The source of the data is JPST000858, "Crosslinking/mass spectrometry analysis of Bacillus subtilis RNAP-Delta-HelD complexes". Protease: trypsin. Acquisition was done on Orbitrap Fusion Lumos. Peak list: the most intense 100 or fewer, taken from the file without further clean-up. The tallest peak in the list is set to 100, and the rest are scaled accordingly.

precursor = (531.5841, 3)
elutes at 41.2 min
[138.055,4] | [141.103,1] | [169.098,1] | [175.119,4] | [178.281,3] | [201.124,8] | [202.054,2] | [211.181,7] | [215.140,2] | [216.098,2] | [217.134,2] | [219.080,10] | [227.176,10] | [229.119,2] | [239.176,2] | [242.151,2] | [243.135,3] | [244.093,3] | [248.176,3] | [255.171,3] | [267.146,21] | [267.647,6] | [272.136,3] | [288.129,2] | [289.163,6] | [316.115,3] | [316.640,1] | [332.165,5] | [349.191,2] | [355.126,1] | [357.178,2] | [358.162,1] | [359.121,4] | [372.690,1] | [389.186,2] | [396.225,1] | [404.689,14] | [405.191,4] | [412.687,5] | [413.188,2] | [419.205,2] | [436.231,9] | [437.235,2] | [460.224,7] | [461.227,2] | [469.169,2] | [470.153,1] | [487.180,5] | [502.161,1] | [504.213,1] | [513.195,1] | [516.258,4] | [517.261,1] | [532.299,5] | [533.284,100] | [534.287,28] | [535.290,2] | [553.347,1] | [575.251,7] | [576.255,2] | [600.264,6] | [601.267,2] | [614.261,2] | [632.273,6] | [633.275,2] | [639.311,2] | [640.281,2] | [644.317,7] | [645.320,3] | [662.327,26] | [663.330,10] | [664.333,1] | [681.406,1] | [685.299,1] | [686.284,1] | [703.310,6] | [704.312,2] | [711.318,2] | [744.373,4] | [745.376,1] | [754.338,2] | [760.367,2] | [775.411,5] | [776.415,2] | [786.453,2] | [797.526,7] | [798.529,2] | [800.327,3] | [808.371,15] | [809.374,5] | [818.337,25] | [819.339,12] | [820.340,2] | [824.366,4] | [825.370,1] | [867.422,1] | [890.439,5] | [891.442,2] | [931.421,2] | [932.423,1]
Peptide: AM(+15.99)LQDGADIEPFNR
P(correct): 99%
Alternative assignments: none
Modified residues: oxidation on M2; Elemental formula: C67H105N19O24S; Precursor error: +0.3 ppm; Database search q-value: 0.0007; Observed mass: 1591.730 Da
Fragment matches:
y1: 175.12
internal DI-CO: 201.12
internal IE-CO: 215.14
internal QD-CO: 216.10
b2: 219.08
internal DI: 229.12
internal LQ: 242.15
internal IE: 243.14
internal QD: 244.09
y4++: 267.15
y4++ M+1: 267.65
y2-NH3: 272.14
y2: 289.16
b3: 332.17
internal LQD: 357.18
internal DIE: 358.16
internal DGAD: 359.12
internal M(+15.99)LQ: 389.19
b4-CH4SO: 396.23
y3-NH3: 419.21
y3: 436.23
y3 M+1: 437.24
b4: 460.22
b4 M+1: 461.23
internal M(+15.99)LQD: 504.21
y4-NH3: 516.26
y4-NH3 M+1: 517.26
y4: 533.28
y4 M+1: 534.29
y4 M+2: 535.29
b5: 575.25
b5 M+1: 576.26
b6-H2O: 614.26
b6: 632.27
b6 M+1: 633.28
b7-CH4SO: 639.31
y5-H2O: 644.32
y5-H2O M+1: 645.32
y5: 662.33
y5 M+1: 663.33
y5 M+2: 664.33
b7-H2O: 685.30
b7-NH3: 686.28
b7: 703.31
b7 M+1: 704.31
b8-CH4SO: 754.34
y6: 775.41
y6 M+1: 776.42
b8-H2O: 800.33
b8: 818.34
b8 M+1: 819.34
b8 M+2: 820.34
b9-CH4SO: 867.42
y7: 890.44
y7 M+1: 891.44
b9: 931.42
b9 M+1: 932.42